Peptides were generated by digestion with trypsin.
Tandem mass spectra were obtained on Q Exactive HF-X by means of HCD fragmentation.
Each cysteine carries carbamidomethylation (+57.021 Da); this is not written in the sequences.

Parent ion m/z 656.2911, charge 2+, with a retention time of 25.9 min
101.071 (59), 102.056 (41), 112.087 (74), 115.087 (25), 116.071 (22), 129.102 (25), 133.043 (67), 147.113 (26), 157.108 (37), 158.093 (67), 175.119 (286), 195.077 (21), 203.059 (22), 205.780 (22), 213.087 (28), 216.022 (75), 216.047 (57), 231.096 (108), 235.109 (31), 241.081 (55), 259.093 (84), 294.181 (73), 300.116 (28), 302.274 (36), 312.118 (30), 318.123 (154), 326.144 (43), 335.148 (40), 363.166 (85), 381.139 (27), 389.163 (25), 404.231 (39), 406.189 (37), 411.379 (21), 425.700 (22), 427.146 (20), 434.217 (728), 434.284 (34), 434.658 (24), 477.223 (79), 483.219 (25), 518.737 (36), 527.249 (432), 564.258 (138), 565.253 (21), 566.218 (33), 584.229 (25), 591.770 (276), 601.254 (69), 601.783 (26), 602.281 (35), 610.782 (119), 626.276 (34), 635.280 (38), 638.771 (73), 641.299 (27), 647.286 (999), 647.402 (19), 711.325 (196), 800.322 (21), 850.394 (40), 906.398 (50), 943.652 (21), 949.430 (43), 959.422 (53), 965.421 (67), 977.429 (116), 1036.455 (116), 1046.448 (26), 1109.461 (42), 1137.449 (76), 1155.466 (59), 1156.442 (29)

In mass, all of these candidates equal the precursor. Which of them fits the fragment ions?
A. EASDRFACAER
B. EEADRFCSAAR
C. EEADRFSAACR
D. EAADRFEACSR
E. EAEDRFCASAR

Final answer: C, EEADRFSAACR. The counts of b and y ions that match are 3 for A, 10 for B, 14 for C, 3 for D and 8 for E.

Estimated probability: 0.99
Ion assignments: 647.286 parent-H2O++; 434.217 y7++; 527.249 y9++; 175.119 y1; 591.770 y10++; 711.325 y6; 318.123 y2-NH3; 564.258 y5; 977.429 b9; 1036.455 y9-NH3; 231.096 a2; 259.093 b2; 477.223 y4; 1137.449 b10; 112.087 Imm-R-NH3; 601.254 b5; 965.421 y8-NH3; 158.093 y1-NH3; 133.043 Imm-C(cam); 241.081 b2-H2O; 959.422 b9-H2O; 906.398 b8; 102.056 a1; 850.394 y7-NH3; 335.148 y2; 406.189 y3; 157.108 y1-H2O; 518.737 y9-NH3++; 235.109 int. FS; 312.118 b3-H2O; 389.163 y3-NH3; 483.219 y8-NH3++; 584.229 b5-NH3; 425.700 y7-NH3++; 427.146 b4-H2O